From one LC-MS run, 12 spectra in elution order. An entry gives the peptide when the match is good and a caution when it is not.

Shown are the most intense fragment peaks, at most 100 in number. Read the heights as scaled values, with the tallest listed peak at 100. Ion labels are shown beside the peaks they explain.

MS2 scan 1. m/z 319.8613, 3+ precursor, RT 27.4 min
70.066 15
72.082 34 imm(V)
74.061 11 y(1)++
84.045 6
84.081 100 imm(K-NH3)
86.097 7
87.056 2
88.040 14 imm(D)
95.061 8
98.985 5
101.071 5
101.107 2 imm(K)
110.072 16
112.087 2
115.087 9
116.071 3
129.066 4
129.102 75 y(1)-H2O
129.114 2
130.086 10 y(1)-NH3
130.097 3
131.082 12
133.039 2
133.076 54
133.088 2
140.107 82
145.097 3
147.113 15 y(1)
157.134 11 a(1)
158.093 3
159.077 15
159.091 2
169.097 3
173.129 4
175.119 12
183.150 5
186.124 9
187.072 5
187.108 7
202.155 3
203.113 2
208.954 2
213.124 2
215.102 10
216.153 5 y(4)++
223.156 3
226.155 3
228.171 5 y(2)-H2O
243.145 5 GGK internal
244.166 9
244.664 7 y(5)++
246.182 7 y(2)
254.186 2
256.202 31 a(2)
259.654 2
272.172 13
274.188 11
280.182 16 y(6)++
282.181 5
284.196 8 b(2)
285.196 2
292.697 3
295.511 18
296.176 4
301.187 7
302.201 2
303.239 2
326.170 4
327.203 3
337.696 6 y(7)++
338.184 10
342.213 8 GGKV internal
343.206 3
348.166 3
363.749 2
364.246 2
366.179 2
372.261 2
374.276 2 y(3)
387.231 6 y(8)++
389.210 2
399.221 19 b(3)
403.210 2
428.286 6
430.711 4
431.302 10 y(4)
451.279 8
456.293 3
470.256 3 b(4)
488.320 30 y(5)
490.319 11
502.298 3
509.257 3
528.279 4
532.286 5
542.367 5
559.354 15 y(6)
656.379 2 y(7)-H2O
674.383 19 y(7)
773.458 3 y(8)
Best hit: K(prop)VDAGGKVK (prob. 0.90)
PTMs: propionylation on K1 | Elemental formula: C42H76N12O13 | Error: -3.6 ppm | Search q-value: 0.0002 | Order taken from the database: none

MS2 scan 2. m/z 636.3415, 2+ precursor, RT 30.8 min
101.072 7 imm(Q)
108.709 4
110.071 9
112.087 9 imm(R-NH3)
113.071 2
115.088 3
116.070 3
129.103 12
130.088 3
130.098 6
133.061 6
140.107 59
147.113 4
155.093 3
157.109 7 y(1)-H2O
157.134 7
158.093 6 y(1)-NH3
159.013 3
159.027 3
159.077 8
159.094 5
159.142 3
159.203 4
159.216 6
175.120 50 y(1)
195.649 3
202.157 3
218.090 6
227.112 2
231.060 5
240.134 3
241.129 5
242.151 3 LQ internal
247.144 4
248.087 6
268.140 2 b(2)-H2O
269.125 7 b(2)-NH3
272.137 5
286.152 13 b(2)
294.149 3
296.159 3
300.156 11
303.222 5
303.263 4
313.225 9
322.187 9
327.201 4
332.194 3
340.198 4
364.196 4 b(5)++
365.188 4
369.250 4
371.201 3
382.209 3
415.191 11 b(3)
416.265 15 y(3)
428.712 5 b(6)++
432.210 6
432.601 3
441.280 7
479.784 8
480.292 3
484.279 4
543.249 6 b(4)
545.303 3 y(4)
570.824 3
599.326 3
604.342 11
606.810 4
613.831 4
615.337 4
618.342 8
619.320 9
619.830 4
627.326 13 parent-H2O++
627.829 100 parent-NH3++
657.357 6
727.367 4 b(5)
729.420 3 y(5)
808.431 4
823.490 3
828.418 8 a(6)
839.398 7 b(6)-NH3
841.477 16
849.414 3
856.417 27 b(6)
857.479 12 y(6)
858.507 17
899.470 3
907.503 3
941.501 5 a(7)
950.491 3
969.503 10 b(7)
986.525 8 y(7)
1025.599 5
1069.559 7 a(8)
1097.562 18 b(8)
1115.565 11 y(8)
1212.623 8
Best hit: REEQK(prop)ELQR (prob. 0.90)
PTMs: propionylation on K5 | Elemental formula: C52H90N18O19 | Error: +4.3 ppm | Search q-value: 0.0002 | Order taken from the database: none

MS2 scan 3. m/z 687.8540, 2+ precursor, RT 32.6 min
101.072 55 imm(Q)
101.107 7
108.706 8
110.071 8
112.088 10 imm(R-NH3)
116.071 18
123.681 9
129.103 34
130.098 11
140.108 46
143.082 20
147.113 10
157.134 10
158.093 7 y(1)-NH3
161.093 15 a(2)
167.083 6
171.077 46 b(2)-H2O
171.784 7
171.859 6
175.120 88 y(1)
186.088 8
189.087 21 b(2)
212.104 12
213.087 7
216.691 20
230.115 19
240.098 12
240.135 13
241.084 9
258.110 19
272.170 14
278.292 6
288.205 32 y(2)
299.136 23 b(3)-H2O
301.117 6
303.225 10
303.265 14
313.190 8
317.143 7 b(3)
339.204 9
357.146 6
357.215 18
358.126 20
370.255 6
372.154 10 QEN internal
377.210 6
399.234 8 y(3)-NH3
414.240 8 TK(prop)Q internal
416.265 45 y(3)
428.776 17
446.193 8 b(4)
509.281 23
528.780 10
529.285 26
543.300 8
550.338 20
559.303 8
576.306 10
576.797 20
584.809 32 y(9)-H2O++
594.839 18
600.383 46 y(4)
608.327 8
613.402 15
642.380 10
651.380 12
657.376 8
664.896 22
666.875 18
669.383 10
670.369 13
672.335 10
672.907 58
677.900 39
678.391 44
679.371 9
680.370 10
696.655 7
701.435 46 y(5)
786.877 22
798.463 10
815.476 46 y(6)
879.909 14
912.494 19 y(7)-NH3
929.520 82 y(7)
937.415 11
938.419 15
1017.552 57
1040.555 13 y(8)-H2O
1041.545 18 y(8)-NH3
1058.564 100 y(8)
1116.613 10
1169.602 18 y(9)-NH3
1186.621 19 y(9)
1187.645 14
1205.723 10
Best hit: STQENNTK(prop)QLR (prob. 0.90)
PTMs: propionylation on K8 | Elemental formula: C55H95N19O22 | Error: +2.6 ppm | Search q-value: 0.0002 | Order taken from the database: S1-T2

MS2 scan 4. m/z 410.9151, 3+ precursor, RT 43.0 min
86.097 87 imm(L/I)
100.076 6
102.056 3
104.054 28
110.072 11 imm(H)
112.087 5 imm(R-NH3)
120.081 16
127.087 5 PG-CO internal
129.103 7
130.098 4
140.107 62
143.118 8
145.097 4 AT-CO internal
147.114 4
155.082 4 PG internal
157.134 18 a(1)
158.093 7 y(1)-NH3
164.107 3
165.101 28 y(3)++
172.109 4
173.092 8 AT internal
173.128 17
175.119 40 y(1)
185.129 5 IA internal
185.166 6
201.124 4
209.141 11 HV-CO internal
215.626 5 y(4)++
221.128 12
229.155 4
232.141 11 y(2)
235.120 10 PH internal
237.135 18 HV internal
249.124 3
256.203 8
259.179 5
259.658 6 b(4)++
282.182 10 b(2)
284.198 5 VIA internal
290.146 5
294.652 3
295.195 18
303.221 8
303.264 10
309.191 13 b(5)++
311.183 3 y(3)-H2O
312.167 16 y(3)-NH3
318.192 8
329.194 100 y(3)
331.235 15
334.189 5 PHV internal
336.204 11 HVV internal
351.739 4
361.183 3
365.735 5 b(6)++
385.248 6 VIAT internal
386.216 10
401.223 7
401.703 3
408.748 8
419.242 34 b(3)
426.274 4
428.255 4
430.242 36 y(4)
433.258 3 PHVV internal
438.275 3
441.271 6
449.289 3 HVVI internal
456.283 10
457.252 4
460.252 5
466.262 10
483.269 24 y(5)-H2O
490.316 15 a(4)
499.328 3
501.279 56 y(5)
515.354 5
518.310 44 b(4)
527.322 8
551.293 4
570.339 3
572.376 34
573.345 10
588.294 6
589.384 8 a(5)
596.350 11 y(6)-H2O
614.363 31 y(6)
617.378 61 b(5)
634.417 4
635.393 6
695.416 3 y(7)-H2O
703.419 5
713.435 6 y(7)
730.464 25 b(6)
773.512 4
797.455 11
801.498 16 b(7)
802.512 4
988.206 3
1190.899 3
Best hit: K(prop)PHVVIATPGR (prob. 0.80); alternatively (prop)-KPHVVIATPGR (prob. 0.10)
These differ only in where the modification sits.

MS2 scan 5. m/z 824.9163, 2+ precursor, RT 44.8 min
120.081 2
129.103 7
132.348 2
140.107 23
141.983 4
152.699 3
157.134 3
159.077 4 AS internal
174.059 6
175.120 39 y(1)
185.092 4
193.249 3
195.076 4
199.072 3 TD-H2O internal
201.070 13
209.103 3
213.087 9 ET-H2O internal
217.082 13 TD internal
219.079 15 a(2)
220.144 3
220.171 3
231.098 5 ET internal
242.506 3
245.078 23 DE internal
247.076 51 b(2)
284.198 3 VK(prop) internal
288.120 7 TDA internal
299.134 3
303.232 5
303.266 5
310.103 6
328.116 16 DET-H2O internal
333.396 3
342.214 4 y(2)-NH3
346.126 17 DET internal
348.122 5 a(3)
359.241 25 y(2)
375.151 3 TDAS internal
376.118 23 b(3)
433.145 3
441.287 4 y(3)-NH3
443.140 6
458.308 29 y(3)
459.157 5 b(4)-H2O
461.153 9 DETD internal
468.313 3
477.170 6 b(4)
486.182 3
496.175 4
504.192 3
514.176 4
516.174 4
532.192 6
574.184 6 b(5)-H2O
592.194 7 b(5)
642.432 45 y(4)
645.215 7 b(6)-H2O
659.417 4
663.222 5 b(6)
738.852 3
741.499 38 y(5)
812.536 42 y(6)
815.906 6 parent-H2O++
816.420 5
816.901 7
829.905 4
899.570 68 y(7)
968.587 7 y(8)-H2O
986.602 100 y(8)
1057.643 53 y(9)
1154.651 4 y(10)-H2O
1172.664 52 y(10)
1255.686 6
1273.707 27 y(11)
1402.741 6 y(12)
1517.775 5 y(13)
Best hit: MDETDASSAVK(prop)VK(prop)R (prob. 0.90)
PTMs: propionylation on K11 and propionylation on K13 | Elemental formula: C68H117N19O26S | Error: +2.6 ppm | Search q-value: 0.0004 | Order taken from the database: none

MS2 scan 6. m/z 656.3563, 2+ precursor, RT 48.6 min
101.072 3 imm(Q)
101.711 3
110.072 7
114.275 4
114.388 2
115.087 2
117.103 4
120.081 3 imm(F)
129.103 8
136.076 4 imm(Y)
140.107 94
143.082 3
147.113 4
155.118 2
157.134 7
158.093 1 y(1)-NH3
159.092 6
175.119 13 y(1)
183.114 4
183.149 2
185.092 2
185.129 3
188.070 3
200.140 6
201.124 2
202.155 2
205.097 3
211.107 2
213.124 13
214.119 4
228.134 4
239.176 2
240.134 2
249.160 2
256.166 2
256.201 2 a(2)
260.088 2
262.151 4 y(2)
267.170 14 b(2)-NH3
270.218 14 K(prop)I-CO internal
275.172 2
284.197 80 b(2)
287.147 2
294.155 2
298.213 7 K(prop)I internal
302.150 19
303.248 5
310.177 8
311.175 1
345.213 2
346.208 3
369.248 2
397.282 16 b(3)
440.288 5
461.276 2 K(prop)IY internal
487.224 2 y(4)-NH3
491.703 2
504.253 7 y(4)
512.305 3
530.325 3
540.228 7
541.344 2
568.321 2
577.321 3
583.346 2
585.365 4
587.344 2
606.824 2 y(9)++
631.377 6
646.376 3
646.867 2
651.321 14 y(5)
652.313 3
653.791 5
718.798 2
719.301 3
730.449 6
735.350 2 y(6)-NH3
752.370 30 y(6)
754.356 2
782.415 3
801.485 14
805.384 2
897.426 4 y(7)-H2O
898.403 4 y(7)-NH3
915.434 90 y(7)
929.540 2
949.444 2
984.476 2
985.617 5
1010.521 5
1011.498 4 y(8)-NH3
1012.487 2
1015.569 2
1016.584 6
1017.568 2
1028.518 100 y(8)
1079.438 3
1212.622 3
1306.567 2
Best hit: VK(prop)IYTFNQSR (prob. 0.90)
PTMs: propionylation on K2 | Elemental formula: C60H94N16O17 | Error: -0.2 ppm | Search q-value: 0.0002 | Order taken from the database: N7-Q8

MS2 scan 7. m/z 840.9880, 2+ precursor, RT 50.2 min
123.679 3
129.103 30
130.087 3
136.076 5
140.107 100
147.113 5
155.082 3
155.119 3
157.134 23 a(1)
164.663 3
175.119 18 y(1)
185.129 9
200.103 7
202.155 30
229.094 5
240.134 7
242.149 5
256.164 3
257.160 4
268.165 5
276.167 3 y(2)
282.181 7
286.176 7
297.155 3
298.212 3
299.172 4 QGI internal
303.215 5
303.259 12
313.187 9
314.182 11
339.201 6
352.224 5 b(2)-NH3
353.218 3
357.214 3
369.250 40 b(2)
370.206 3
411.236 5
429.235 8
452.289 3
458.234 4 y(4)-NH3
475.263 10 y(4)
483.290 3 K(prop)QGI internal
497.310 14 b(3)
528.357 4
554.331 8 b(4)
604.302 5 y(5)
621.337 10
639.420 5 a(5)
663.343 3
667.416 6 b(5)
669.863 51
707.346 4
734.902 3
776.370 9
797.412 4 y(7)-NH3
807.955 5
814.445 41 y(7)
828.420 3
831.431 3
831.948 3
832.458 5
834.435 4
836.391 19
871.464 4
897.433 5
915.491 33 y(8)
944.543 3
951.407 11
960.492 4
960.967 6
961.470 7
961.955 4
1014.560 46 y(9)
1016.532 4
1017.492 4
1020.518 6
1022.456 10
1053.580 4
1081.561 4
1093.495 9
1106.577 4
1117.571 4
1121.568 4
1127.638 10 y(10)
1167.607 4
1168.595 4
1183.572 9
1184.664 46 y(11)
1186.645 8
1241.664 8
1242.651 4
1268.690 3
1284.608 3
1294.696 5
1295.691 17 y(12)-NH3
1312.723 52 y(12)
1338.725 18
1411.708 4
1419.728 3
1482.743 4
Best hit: K(prop)K(prop)QGIVTPIEAQTR (prob. 0.90)
PTMs: propionylation on K1 and propionylation on K2 | Elemental formula: C74H129N21O23 | Error: +2.6 ppm | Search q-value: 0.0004 | Order taken from the database: P8-I9, A11-Q12

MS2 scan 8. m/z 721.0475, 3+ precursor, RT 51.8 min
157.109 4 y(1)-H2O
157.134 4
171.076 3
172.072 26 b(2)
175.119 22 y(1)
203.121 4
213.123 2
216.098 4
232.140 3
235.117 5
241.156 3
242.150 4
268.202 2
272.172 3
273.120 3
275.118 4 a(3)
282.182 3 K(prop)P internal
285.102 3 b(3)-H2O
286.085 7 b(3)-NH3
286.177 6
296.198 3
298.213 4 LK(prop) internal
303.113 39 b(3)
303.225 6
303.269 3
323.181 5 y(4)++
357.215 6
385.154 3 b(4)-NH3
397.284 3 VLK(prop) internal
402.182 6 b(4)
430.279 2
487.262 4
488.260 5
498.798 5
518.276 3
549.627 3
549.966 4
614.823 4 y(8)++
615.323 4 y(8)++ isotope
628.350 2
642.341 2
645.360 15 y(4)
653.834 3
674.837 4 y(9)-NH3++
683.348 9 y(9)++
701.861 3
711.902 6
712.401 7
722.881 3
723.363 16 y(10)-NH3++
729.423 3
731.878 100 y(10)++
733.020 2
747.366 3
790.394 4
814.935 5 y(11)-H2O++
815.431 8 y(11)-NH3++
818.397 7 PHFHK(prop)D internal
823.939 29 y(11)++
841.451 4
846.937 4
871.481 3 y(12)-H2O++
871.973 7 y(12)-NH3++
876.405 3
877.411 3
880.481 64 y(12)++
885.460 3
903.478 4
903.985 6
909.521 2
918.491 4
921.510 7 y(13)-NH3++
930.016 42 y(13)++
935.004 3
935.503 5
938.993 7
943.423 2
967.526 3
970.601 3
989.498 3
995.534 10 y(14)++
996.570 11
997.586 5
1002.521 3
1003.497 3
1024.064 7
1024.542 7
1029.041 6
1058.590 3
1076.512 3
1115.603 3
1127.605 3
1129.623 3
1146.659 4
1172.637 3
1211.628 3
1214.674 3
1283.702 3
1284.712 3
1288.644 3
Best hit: NGMVLK(prop)PHFHK(prop)DWQRR (prob. 0.90)
PTMs: propionylation on K6 and propionylation on K11 | Elemental formula: C98H149N31O23S | Error: +2.0 ppm | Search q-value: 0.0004 | Order taken from the database: N1-G2, F9-D12, W13-R15

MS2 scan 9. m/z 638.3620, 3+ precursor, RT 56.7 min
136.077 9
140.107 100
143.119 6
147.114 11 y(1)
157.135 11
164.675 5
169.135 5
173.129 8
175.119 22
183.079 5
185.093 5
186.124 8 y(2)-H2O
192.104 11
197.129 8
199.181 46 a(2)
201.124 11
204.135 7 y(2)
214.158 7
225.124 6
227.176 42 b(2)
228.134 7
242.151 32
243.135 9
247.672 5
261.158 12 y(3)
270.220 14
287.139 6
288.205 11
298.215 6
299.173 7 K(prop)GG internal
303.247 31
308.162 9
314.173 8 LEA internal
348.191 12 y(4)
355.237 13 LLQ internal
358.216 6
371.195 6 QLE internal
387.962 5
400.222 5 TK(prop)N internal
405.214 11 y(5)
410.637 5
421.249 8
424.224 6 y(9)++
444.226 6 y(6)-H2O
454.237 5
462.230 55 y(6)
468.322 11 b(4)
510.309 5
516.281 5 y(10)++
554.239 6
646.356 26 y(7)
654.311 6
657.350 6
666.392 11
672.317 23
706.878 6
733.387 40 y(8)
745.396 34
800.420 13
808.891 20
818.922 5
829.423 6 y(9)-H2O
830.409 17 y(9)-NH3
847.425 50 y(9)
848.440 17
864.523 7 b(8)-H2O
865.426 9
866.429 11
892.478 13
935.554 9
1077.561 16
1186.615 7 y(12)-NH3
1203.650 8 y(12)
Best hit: LLLQLEATK(prop)NSK(prop)GGSGGK (prob. 0.90)
PTMs: propionylation on K9 and propionylation on K12 | Elemental formula: C83H145N23O28 | Error: +0.6 ppm | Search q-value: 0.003 | Order taken from the database: L3-Q4, L5-E6, A7-T8

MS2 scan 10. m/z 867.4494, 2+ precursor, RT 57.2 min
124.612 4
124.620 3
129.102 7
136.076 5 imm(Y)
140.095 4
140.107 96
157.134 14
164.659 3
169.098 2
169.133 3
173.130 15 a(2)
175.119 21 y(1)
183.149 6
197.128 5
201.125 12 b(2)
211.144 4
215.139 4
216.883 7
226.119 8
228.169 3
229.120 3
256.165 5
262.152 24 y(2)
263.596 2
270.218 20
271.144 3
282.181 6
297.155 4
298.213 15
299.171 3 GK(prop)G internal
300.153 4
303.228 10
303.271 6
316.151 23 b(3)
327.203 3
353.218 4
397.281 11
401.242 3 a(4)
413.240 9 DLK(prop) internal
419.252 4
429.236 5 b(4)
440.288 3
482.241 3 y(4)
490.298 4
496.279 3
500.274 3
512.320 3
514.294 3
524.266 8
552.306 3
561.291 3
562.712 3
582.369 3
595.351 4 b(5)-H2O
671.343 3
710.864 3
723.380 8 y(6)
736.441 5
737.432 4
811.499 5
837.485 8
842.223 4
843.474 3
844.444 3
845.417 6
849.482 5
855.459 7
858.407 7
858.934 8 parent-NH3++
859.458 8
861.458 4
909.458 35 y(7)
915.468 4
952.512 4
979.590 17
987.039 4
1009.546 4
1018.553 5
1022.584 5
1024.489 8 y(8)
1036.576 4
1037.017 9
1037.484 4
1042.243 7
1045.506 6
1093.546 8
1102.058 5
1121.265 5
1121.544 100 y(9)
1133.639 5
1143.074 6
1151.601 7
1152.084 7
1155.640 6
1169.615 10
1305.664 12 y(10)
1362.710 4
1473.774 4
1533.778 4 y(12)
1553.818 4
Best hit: TVDLK(prop)PDWGK(prop)GYSR (prob. 0.90)
PTMs: propionylation on K5 and propionylation on K10 | Elemental formula: C79H120N20O24 | Error: +3.3 ppm | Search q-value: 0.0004 | Order taken from the database: T1-V2, G9-K10, G11-Y12

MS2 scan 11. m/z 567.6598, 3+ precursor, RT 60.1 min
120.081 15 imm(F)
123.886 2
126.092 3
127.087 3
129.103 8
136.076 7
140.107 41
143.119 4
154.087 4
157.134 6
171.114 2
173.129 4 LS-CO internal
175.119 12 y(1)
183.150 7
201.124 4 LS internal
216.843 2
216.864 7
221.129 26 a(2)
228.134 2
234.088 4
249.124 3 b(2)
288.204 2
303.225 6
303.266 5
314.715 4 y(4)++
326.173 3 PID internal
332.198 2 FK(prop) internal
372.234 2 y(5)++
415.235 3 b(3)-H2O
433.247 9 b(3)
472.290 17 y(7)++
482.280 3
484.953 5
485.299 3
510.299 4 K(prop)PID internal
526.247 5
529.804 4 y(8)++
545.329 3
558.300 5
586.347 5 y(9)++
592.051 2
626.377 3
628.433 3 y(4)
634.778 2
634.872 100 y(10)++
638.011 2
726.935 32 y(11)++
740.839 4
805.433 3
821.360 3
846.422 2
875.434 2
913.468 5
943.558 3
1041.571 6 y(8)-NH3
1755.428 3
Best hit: TFK(prop)PIDLSDLK(prop)RR (prob. 0.90)
PTMs: propionylation on K3 and propionylation on K11 | Elemental formula: C77H129N21O22 | Error: -2.7 ppm | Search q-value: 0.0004 | Order taken from the database: T1-F2, L7-S8, L10-R12

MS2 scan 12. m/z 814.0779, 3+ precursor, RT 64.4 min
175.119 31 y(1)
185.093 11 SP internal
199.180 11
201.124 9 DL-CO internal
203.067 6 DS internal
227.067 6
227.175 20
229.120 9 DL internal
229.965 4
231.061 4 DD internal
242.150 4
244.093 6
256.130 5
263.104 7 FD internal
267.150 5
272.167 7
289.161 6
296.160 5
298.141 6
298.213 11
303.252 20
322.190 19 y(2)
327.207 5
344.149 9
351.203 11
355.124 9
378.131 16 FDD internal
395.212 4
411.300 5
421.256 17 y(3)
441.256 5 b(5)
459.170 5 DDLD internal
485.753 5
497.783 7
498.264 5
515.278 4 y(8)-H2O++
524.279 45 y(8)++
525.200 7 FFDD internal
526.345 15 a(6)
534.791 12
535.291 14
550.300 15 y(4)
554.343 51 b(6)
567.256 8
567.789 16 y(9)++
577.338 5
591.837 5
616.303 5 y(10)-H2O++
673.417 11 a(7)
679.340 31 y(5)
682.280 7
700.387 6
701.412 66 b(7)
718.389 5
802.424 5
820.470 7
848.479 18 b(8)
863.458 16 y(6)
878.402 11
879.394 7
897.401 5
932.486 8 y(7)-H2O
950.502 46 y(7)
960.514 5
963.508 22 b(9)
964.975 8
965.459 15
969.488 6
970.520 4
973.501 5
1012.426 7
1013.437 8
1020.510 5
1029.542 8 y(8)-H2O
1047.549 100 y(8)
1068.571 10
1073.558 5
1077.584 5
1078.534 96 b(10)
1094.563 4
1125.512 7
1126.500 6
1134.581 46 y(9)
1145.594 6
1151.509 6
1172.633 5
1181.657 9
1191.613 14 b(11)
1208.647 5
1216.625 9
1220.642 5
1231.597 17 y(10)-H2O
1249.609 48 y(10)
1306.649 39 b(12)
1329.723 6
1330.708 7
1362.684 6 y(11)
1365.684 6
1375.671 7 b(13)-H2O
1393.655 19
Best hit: RGIGGIFFDDLDSPSK(prop)EEVFR (prob. 0.90)
PTMs: propionylation on K16 | Elemental formula: C110H166N28O35 | Error: +2.0 ppm | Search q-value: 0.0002 | Order taken from the database: R1-G5

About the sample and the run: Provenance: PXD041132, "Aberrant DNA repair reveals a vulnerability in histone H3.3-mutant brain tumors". The origin of the sample is Homo sapiens. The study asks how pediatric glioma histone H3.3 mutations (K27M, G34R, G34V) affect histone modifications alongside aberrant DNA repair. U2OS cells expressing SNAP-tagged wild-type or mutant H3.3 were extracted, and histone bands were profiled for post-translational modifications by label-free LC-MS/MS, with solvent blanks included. The sample: strain: U2OS; material: cells (histone gel bands from total extract). Enzyme used for proteolysis: trypsin. These are HCD spectra acquired on Q Exactive HF.